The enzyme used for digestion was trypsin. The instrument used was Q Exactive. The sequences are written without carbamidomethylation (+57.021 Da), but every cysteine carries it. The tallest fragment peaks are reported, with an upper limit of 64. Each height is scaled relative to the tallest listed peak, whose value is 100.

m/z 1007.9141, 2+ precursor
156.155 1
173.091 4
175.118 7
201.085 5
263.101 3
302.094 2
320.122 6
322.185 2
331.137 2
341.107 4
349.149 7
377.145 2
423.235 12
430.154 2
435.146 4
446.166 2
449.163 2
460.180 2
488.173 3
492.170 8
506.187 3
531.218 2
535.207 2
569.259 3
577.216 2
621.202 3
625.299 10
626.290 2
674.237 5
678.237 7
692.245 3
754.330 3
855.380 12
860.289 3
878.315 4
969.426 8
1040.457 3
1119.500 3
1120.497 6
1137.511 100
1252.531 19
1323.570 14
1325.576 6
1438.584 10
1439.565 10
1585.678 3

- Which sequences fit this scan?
  AEGN[Deamidated]GFDADPANTESDTFR, 95%

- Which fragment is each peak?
  y1 175.118, y2 322.185, y3 423.235, y5 625.299, y6 754.330, y7 855.380, y8 969.426, y9 1040.457, y10 1137.511, y10^2+ 569.259, y11 1252.531, y12 1323.570, y13 1438.584, y14 1585.678, b2 201.085, b5 430.154, b6 577.216, b7 692.245, b9 878.315, y10-18 1119.500, y10-17 1120.497, b7-18 674.237, b9-18 860.289, a2 173.091, FD internal 263.101, EGN[Deamidated] internal 302.094, N[Deamidated]GF internal 320.122, GN[Deamidated]GF internal 377.145, N[Deamidated]GFD internal 435.146, FDAD internal 449.163